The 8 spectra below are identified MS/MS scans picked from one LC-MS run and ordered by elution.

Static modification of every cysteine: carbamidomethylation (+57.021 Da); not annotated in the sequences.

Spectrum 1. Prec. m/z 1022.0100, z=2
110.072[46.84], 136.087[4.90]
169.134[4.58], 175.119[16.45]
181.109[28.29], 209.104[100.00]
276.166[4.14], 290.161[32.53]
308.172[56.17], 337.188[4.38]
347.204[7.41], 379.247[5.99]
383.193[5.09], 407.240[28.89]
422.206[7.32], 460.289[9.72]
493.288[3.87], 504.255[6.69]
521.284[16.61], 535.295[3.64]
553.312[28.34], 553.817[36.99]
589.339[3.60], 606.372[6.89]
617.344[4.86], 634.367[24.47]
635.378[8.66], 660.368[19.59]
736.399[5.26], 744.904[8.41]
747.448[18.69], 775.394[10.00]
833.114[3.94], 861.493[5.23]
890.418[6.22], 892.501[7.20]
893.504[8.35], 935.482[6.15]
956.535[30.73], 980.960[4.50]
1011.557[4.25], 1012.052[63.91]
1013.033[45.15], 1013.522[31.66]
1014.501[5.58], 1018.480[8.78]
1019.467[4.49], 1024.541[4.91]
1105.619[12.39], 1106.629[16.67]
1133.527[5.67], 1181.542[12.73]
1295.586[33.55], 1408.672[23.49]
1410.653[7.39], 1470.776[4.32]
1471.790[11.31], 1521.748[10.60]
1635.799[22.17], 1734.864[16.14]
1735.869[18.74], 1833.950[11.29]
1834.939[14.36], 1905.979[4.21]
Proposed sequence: HAVVNLINYQDDAELATR at M+1
Probability correct: 90%
Competing matches: none found
Interpreted peaks:
imm H	110.072
y1+	175.119
a2+	181.109
b2+	209.104
y2+	276.166
b3-H2O+	290.161
b3+	308.172
y3+	347.204
a4+	379.247
b4+	407.240
y4+	460.289
a5+	493.288
b5-NH3+	504.255
b5+	521.284
a6+	606.372
b6-NH3+	617.344
b6+	634.367
y6+	660.368
b7+	747.448
y7+	775.394
b8+	861.493
y8+	890.418
y9+	1018.480
y10+	1181.542
y11+	1295.586
y12+	1408.672
y13+	1521.748
y14+	1635.799
y15+	1734.864
y15+ isotope	1735.869
y16+	1833.950
y16+ isotope	1834.939

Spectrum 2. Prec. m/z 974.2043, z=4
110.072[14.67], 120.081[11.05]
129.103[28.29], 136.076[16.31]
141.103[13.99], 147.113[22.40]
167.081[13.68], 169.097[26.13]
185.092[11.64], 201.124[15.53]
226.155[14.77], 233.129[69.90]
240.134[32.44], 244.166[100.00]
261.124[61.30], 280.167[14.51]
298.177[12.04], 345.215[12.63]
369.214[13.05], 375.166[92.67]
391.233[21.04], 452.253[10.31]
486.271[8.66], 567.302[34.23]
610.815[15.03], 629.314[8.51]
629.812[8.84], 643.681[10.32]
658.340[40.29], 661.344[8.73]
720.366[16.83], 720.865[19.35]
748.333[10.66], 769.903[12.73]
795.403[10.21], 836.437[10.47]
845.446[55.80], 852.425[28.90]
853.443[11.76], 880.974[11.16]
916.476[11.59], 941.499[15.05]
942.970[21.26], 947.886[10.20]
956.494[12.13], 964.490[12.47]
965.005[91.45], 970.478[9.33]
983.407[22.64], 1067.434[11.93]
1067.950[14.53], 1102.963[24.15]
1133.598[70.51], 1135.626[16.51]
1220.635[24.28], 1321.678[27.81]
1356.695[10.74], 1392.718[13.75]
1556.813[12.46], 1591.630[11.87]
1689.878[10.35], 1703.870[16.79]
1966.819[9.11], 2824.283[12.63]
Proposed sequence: PYNPFEEEEEDKEEEAPAAPSLATSPALGHPESTPK
Probability correct: 99%
Competing matches: none found
Interpreted peaks:
imm H	110.072
imm F	120.081
y1-H2O+	129.103
imm Y	136.076
internal-AP-CO	141.103
y1+	147.113
internal-PS-H2O	167.081
internal-AP	169.097
internal-PS	185.092
internal-SL	201.124
y2-H2O+	226.155
a2+	233.129
internal-APA	240.134
y2+	244.166
b2+	261.124
internal-PSL-H2O	280.167
internal-PSL	298.177
y3+	345.215
internal-APSL	369.214
b3+	375.166
y11++	567.302
y12++	610.815
y20+++	643.681
y6+	658.340
y13++	661.344
b6+	748.333
y7+	795.403
y17-H2O++	836.437
y17++	845.446
y8+	852.425
y18++	880.974
y19++	916.476
b15++	947.886
y20-NH3++	956.494
y20++	965.005
b16++	983.407
b18++	1067.434
b19++	1102.963
y11+	1133.598
y12+	1220.635
y13+	1321.678
y14+	1392.718
y17+	1689.878

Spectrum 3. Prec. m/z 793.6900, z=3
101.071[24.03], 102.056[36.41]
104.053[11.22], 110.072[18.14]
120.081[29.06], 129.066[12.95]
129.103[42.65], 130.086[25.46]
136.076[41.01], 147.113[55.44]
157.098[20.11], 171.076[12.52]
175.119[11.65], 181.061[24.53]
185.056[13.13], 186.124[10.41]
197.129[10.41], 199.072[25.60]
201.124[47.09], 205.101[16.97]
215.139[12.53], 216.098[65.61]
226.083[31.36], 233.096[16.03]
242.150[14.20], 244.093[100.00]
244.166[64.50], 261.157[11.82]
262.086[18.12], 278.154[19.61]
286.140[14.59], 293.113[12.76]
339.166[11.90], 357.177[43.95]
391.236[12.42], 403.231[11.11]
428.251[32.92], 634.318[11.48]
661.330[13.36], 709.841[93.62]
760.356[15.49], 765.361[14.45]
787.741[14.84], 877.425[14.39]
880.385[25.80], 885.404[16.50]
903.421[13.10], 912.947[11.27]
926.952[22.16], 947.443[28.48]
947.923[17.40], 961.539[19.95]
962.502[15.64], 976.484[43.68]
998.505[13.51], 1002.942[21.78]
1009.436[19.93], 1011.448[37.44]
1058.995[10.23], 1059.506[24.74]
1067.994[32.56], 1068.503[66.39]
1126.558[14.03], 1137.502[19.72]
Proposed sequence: NEIQNRLEEDQEDMNELMK at M+1
Probability correct: 90%
Competing matches: none found
Interpreted peaks:
imm Q	101.071
imm E	102.056
imm M	104.053
y1-H2O+	129.103
y1-NH3+	130.086
y1+	147.113
a2+	216.098
b2-H2O+	226.083
b2+	244.093
y2+	278.154
b3-H2O+	339.166
b3+	357.177
y3+	391.236
y5+	634.318
y6+	765.361
y7+	880.385
y16-NH3++	1002.942
y8+	1009.436
y16++	1011.448
y17-H2O++	1058.995
y17++	1067.994
y17++ isotope	1068.503
b9+	1126.558
y9+	1137.502

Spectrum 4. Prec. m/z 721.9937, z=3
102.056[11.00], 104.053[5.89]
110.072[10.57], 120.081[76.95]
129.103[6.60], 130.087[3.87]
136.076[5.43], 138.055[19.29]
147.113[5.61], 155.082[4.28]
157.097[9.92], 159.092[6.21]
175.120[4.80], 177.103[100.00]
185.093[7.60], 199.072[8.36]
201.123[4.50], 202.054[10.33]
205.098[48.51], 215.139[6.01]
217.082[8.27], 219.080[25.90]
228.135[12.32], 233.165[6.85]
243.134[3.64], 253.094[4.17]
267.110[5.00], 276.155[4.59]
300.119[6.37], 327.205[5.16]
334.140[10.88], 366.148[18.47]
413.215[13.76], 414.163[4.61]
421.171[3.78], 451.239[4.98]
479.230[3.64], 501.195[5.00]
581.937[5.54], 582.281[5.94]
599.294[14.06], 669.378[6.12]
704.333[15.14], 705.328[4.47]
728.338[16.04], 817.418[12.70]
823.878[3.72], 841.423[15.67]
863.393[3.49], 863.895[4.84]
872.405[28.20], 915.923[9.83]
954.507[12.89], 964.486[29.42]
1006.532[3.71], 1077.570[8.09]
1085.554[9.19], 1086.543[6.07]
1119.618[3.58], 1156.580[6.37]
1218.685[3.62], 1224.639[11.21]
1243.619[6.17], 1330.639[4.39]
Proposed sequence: GFESPSDNSSAMLLQ[Deamidated]WHEK
Probability correct: 99%
Competing matches: none found
Interpreted peaks:
imm E	102.056
imm M	104.053
imm H	110.072
imm F	120.081
y1-H2O+	129.103
y1-NH3+	130.087
y1+	147.113
internal-SP-CO	157.097
imm W	159.092
a2+	177.103
internal-SP	185.093
internal-ES-H2O	199.072
b2+	205.098
internal-LQ[Deamidated]-CO	215.139
internal-ES	217.082
internal-LQ[Deamidated]	243.134
internal-HE	267.110
y2+	276.155
internal-PSD	300.119
b3+	334.140
y3+	413.215
internal-PSDN	414.163
b4+	421.171
internal-PSDNS	501.195
y4+	599.294
y5+	728.338
y14++	823.878
y6+	841.423
y15-H2O++	863.393
y15-NH3++	863.895
y15++	872.405
y16++	915.923
y7+	954.507
y8+	1085.554
y9+	1156.580
y10+	1243.619
y11+	1330.639

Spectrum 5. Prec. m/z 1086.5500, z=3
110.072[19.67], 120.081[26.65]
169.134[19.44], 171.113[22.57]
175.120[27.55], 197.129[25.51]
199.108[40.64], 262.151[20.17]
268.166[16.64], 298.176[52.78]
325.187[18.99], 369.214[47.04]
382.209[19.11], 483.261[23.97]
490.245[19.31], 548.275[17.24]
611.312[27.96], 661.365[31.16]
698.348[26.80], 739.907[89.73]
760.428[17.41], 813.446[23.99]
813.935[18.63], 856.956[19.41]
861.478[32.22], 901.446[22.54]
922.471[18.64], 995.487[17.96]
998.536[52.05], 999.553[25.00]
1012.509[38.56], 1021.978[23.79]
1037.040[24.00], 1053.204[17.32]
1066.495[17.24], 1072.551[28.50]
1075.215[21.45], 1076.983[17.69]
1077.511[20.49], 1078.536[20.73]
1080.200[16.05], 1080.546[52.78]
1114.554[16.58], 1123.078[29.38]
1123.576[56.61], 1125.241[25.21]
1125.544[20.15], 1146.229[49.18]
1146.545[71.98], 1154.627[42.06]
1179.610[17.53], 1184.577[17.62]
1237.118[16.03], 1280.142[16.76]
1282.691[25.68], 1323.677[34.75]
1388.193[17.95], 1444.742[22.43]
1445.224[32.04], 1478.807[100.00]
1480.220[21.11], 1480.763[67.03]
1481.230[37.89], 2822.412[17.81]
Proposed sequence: TPVANQSSNLTATQMSFPVQGVHTVAQTVSR at M+1
Probability correct: 90%
Competing matches: none found
Interpreted peaks:
imm H	110.072
imm F	120.081
internal-PV-CO	169.134
a2+	171.113
y1+	175.120
internal-PV	197.129
b2+	199.108
y2+	262.151
internal-PVA	268.166
b3+	298.176
internal-PVQ	325.187
b4+	369.214
internal-PVAN	382.209
b5+	483.261
b6+	611.312
y6+	661.365
b7+	698.348
y14++	739.907
y7+	760.428
y15++	813.446
y16++	856.956
y8+	861.478
y17++	922.471
b10-NH3+	995.487
y9+	998.536
b10+	1012.509
y19++	1037.040
y20++	1072.551
precursor-H2O+++	1080.200
precursor-NH3+++	1080.546
y21-NH3++	1114.554
y21++	1123.078
y21++ isotope	1123.576
y11+	1154.627
y22++	1179.610
b12+	1184.577
y24++	1280.142
y12+	1282.691
y25++	1323.677
y27++	1444.742
y14+	1478.807
y28++	1480.220

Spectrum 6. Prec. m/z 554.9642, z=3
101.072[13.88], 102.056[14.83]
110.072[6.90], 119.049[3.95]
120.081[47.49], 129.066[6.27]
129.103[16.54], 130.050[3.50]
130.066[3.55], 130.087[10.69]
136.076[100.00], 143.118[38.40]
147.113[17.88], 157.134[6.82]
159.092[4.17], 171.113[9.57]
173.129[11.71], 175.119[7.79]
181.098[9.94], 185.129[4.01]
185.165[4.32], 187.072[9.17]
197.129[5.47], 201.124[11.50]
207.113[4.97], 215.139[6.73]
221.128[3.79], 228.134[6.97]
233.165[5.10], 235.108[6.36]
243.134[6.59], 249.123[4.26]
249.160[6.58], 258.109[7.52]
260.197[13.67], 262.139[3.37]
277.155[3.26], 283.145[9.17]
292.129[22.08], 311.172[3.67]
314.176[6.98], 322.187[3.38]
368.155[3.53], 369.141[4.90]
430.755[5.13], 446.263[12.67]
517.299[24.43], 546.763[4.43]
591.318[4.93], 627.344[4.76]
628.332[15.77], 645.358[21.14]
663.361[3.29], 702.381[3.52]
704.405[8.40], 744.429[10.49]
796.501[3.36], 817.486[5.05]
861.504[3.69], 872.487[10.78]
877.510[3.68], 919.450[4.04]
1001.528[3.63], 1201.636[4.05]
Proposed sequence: GIYQSLEGAVQAGQ[Deamidated]LK
Probability correct: 99%
Competing matches: none found
Interpreted peaks:
imm Q	101.072
imm E	102.056
internal-GA	129.066
y1-H2O+	129.103
y1-NH3+	130.087
imm Y	136.076
a2+	143.118
y1+	147.113
b2+	171.113
internal-SL-CO	173.129
internal-EG	187.072
internal-SL	201.124
internal-LE-CO	215.139
internal-VQ	228.134
internal-LE	243.134
internal-IY-CO	249.160
internal-EGA	258.109
y2+	260.197
internal-IY	277.155
internal-YQ	292.129
y4+	446.263
y5+	517.299
y6-NH3+	628.332
y6+	645.358
y7+	744.429
y9+	872.487
b9+	919.450
y10+	1001.528
y12+	1201.636

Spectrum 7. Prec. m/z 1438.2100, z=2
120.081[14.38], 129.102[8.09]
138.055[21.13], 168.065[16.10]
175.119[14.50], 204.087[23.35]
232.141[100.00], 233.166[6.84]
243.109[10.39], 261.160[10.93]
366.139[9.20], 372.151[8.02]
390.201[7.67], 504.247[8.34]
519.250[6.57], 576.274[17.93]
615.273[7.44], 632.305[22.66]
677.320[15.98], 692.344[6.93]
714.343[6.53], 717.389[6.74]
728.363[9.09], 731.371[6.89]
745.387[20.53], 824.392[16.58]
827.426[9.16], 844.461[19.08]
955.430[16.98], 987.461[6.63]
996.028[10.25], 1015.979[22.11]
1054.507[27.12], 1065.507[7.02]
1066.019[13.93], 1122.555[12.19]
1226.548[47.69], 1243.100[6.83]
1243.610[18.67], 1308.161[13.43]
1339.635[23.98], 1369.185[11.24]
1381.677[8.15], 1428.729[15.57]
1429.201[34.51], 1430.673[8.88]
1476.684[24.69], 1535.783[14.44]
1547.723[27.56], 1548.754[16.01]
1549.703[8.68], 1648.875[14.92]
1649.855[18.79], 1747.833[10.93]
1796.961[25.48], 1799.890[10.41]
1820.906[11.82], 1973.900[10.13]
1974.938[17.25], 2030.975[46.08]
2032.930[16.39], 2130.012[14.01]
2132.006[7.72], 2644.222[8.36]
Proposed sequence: LFENQLVGPESIAHIGDVMFTGTADGR at M+1
Probability correct: 90%
Competing matches: none found
Interpreted peaks:
imm F	120.081
y1+	175.119
y2+	232.141
a2+	233.166
internal-NQ	243.109
b2+	261.160
internal-ENQ	372.151
b3+	390.201
b4+	504.247
y5+	519.250
y6+	576.274
b5-NH3+	615.273
b5+	632.305
y7+	677.320
a6+	717.389
b6-NH3+	728.363
b6+	745.387
y8+	824.392
b7-NH3+	827.426
b7+	844.461
y9+	955.430
y19++	987.461
y20++	1015.979
y10+	1054.507
y21++	1065.507
y12+	1226.548
y24++	1243.100
y24++ isotope	1243.610
y13+	1339.635
b13-NH3+	1381.677
precursor-H2O++	1428.729
precursor-NH3++	1429.201
y14+	1476.684
b14+	1535.783
y15+	1547.723
b15+	1648.875
y17+	1747.833
b17+	1820.906
y19+	1973.900
y20+	2030.975
y21+	2130.012

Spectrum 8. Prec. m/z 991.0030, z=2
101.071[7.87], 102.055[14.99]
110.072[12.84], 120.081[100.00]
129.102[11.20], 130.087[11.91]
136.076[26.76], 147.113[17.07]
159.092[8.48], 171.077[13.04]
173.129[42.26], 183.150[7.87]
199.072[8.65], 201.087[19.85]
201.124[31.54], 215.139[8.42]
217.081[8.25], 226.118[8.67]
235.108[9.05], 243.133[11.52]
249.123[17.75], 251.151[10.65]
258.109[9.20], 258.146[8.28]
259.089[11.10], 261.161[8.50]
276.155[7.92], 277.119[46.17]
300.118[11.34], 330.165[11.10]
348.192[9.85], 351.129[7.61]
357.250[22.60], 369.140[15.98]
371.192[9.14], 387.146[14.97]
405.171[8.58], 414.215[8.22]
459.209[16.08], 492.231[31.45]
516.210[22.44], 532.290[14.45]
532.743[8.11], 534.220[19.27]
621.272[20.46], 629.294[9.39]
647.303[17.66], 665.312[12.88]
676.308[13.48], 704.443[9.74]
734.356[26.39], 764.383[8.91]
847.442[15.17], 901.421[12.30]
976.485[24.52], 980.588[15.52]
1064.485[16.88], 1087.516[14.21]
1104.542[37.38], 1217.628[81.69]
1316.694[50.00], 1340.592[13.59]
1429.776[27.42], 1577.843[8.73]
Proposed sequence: Q[Deamidated]STSFLVLQEILESEEK
Probability correct: 99%
Competing matches: none found
Interpreted peaks:
imm Q	101.071
a1+	102.055
imm F	120.081
y1-H2O+	129.102
y1-NH3+	130.087
y1+	147.113
b2-H2O+	199.072
internal-EI-CO	215.139
b2+	217.081
internal-SF	235.108
internal-EI	243.133
internal-QE	258.109
y2-H2O+	258.146
internal-FL	261.161
y2+	276.155
b3-H2O+	300.118
internal-LES	330.165
internal-SFL	348.192
internal-LQE	371.192
internal-LESE	459.209
y4+	492.231
b5-H2O+	534.220
y5+	621.272
b6-H2O+	647.303
b6+	665.312
y6+	734.356
b7+	764.383
y7+	847.442
y8+	976.485
y9-NH3+	1087.516
y9+	1104.542
y10+	1217.628
y11+	1316.694
y12+	1429.776

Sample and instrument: The biological source of the sample is Homo sapiens. Conditions of this sample: material: cells; extract: HLA class I bound peptides (immunoprecipitation); fraction: SCX fraction 2. Spectra were acquired by HCD fragmentation.